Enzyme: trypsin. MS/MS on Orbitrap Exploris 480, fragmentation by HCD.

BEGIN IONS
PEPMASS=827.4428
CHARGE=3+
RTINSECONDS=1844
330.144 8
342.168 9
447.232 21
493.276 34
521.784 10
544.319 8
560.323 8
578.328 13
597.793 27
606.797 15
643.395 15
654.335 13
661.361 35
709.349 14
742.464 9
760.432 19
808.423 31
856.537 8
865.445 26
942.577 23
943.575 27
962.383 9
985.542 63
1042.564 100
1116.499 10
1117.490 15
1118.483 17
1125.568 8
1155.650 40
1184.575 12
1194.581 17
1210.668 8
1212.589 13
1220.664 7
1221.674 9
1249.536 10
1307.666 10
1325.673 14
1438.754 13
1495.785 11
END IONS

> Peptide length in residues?
Length: 24 residues.

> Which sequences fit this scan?
LHETVEVGPYSIIGPQVTIGAGSR
Estimated probability: 0.99

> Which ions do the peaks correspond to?
447.23: y_5
493.28: y_10²⁺
521.78: y_11²⁺
560.32: y_6
578.33: y_12²⁺
597.79: b_11-H2O²⁺
606.80: b_11²⁺
654.34: b_12-H2O²⁺
661.36: y_7
709.35: b_6
760.43: y_8
808.42: b_7
865.45: b_8
985.54: y_10
1042.56: y_11
1125.57: b_10
1155.65: y_12
1194.58: b_11-H2O
1212.59: b_11
1307.67: b_12-H2O
1325.67: b_12
1438.75: b_13
1495.79: b_14

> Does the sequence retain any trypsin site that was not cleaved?
None present.

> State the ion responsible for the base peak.
That peak, m/z 1042.564, is y_11: the last 11 residues (GPQVTIGAGSR), charge 1+.

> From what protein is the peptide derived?
Acyl-[acyl-carrier-protein]--UDP-N-acetylglucosamine O-acyltransferase (lpxA, Q1D387), residues 16 to 39.

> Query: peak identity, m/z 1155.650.
The ion at m/z 1155.650 is y_12, corresponding to the last 12 residues (IGPQVTIGAGSR), charge 1+.